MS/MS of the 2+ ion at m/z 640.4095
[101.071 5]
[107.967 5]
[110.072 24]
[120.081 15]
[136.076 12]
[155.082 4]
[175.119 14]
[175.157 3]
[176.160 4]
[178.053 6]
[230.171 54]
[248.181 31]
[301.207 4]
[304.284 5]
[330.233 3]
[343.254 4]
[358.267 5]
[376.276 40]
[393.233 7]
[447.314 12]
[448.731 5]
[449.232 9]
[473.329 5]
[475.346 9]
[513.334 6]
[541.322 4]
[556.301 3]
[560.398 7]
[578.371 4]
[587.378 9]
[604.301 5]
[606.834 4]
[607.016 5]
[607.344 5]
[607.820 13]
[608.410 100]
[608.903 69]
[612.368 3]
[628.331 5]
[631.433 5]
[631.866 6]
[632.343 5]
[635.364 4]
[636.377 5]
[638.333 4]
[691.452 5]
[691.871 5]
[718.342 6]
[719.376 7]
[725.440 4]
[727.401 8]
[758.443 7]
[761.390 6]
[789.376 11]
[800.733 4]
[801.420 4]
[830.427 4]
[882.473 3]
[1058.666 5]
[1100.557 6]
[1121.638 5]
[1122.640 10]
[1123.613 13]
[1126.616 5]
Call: [TMT6plex]-M[Oxidation]VLITTK[TMT6plex], probability 0.80; alternatively [TMT6plex]-M[Oxidation]VIITTK[TMT6plex], probability 0.10
Observed mass: 1278.804 Da
Assigned peaks for the leading candidate:
376.276 y1+
578.371 y3+
691.452 y4+
358.267 y1-H2O+
608.410 p-CH4SO++
230.171 intact tag

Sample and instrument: organism=Rattus norvegicus. Sample details: material: adenohypophysis; multiplexed conditions: negative control and GnRH (gonadorelin) treated. Protein cleavage by trypsin. The mass spectrometer used was Q Exactive HF, with HCD as the fragmentation method.